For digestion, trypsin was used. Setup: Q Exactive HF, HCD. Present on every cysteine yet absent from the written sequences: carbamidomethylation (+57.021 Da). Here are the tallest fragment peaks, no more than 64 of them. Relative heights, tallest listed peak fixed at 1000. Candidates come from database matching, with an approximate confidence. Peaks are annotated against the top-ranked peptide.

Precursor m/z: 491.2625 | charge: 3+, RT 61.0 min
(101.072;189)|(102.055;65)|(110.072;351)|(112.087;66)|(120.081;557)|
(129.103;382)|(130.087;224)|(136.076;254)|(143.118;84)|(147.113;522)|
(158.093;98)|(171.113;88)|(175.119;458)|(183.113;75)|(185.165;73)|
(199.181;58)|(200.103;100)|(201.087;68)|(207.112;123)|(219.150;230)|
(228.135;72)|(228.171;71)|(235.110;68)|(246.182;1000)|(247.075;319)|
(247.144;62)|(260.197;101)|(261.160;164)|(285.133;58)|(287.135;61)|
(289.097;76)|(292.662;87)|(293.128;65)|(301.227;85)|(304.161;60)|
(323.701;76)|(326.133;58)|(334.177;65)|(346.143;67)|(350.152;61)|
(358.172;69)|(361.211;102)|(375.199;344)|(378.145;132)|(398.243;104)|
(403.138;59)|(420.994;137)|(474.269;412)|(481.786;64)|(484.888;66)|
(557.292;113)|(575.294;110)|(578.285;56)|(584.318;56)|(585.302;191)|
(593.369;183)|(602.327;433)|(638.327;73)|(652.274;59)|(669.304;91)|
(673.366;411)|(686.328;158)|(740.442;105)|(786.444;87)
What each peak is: 175.12 (y1); 304.16 (y2); 375.20 (y3); 474.27 (y4); 602.33 (y5); 673.37 (y6); 786.44 (y7); 171.11 (b2); 398.24 (b4); 686.33 (b6); 158.09 (y1-NH3); 287.14 (y2-NH3); 358.17 (y3-NH3); 584.32 (y5-H2O); 585.30 (y5-NH3); 292.66 (y5-H2O 2+); 669.30 (b6-NH3); 143.12 (a2); 403.14 (NCQ internal); 101.07 (immonium Q); 102.06 (immonium E); 112.09 (immonium R-NH3)
Peptide call: IGLNCQLAQVAER
Confidence in the match: high
Modified residues: only the fixed ones
Elemental formula: C61H106N20O20S
Theoretical neutral mass: 1470.7613 Da
Error: +3.0 ppm
Share of listed intensity explained: 35%
Bond coverage: 9 of 12
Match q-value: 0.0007
From protein: Beta-galactosidase (lacZ, P00722)
Location: 883-895
Neutral mass: 1470.766 Da